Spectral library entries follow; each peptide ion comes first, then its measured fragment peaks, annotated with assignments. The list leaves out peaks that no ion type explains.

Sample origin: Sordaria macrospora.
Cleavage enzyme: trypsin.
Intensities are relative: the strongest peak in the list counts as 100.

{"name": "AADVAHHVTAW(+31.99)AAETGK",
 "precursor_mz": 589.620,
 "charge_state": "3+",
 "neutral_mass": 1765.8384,
 "moz": [129.102,130.086,143.081,147.113,173.091,186.124,187.107,204.134,209.104,209.140,237.134,258.108,275.125,290.114,305.181,308.173,329.182,346.161,351.670,357.179,401.207,416.214,423.200,434.227,445.231,451.729,478.240,487.248,505.262,558.283,565.271,576.298,592.787,596.276,601.795,670.323,674.336,696.838,702.328,755.375,776.358,794.367,801.397,839.901,847.383,848.401,865.402,884.436,902.449,948.443,955.471,966.454,973.474,1047.500,1065.518,1184.567,1191.555,1202.583,1606.742,1624.771],
 "RelativeIntensity": [25,7,42,14,3,10,13,22,9,5,8,52,7,8,41,4,13,9,7,7,4,9,12,16,8,8,3,9,29,3,11,100,5,10,6,9,9,3,37,4,17,12,9,3,10,9,16,24,12,15,5,41,12,8,30,5,3,23,8,52],
 "label": ["y1-H2O","y1-NH3","b2","y1","internal TA","y2-H2O","y2-NH3","y2","y4-NH3++","internal HV-CO","internal HV","b3","internal HH","internal AW(+31.99)","y3","internal VAH","a4","internal AHH","b7++","b4","b8++","y4-H2O","internal DVAH","y4","internal VAHH","b9++","b10-H2O++","b10++","y5","y6-H2O","b6","y6","y11-H2O++","b11++","y11++","y12++","a7","y13-H2O++","b7","y14++","y7-H2O","y7","b8","y16-NH3++","y8-H2O","y16++","y8","b9-H2O","b9","y9-H2O","b10-H2O","y9","b10","y10-H2O","y10","y11-H2O","b11","y11","y15-H2O","y15"]}
ID confidence: probable

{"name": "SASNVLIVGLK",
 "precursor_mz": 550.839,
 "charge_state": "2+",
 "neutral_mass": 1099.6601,
 "moz": [84.081,86.097,87.056,129.102,130.087,131.082,143.118,147.113,159.077,171.113,184.071,185.164,199.180,202.082,213.160,214.118,227.176,228.098,246.108,260.197,270.180,283.140,301.150,317.218,326.243,327.202,342.142,343.124,360.151,383.265,414.237,416.287,431.224,441.209,442.192,459.220,529.372,541.836,554.294,555.277,642.455,741.523,855.567,925.564,942.600],
 "RelativeIntensity": [3,49,9,9,4,83,4,15,64,5,4,5,2,26,5,3,4,5,9,5,4,4,13,37,2,6,10,7,6,8,5,45,5,4,7,9,44,1,2,2,100,34,23,3,44],
 "label": ["K-NH3 immonium","L/I immonium","N immonium","y1-H2O","y1-NH3","a2","internal GL-CO","y1","b2","internal GL","internal SN-H2O","internal VL-CO","internal LI-CO","internal SN","internal VL","internal NV","internal LI","b3-H2O","b3","y2","internal IVG","internal SNV-H2O","internal SNV","y3","internal VLI","internal NVL","b4-H2O","b4-NH3","b4","internal LIVG","internal SNVL","y4","a5","b5-H2O","b5-NH3","b5","y5","precursor-H2O++","b6-H2O","b6-NH3","y6","y7","y8","y9-NH3","y9"]}
ID confidence: confident

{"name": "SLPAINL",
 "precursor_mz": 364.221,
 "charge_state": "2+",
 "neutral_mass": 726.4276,
 "moz": [60.045,86.097,87.056,132.102,141.102,169.097,173.128,183.113,201.123,228.133,229.118,246.144,280.165,282.181,298.176,341.216,342.203,351.202,359.228,369.213,396.223,464.284,482.297,527.318],
 "RelativeIntensity": [2,61,11,17,10,49,100,7,18,7,6,7,1,19,5,3,1,8,2,13,17,4,4,5],
 "label": ["a1","L/I immonium","N immonium","y1","internal PA-CO","internal PA","a2","b2-H2O","b2","y2-H2O","y2-NH3","y2","b3-H2O","internal LPA","b3","y3-H2O","y3-NH3","b4-H2O","y3","b4","internal PAIN","b5-H2O","b5","y5"]}
ID confidence: probable